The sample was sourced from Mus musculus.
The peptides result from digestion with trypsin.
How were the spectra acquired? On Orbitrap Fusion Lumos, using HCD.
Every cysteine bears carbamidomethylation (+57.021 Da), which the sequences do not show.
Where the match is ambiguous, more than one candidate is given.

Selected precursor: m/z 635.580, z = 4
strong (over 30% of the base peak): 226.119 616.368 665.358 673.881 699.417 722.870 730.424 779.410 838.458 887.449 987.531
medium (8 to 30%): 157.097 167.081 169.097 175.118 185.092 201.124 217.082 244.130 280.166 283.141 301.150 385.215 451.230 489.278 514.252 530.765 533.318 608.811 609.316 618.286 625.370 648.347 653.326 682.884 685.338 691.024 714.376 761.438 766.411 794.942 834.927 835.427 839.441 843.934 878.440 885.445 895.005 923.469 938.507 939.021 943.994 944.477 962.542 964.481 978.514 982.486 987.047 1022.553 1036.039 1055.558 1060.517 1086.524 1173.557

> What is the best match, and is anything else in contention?
GSVGPAPSLSELDLRPPS[+79.9663]PINLSR
Assignment confidence: firm

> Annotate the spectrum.
int(VG) at 157.097, int(PS-H2O) at 167.081, int(PA) at 169.097, y1 at 175.118, int(PS) at 185.092, int(SL) at 201.124, int(SE) at 217.082, b3-H2O at 226.119, b3 at 244.130, b4-H2O at 283.141, b4 at 301.150, b6-H2O at 451.230, y4 at 489.278, int(PSLSE) at 514.252, y9^2+ at 530.765, y10^2+ at 608.811, y10^2+ iso1 at 609.316, y11-H3PO4^2+ at 616.368, b8 at 653.326, y11^2+ at 665.358, y12-H3PO4^2+ at 673.881, y18^3+ at 691.024, y6 at 699.417, y12^2+ at 722.870, y13-H3PO4^2+ at 730.424, b9 at 766.411, y13^2+ at 779.410, y14-H3PO4^2+ at 794.942, y14-H2O^2+ at 834.927, b10-H2O at 835.427, y15-H3PO4^2+ at 838.458, y14^2+ at 843.934, y15-H2O^2+ at 878.440, y15^2+ at 887.449, y16-H3PO4^2+ at 895.005, y17-H3PO4^2+ at 938.507, y16^2+ at 943.994, y9-H3PO4 at 962.542, b11-H2O at 964.481, y17-H2O^2+ at 978.514, b11 at 982.486, y18-H3PO4^2+ at 987.047, y19-H3PO4^2+ at 1022.553, y18^2+ at 1036.039, y9 at 1060.517

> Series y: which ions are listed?
y1, y4, y6, y9, y10, y11, y12, y13, y14, y15, y16 and y18.

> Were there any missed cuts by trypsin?
It has none.

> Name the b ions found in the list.
b3, b4, b8, b9 and b11.

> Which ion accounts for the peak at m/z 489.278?
m/z 489.278 corresponds to y4, i.e. the last 4 residues (NLSR), charge 1+.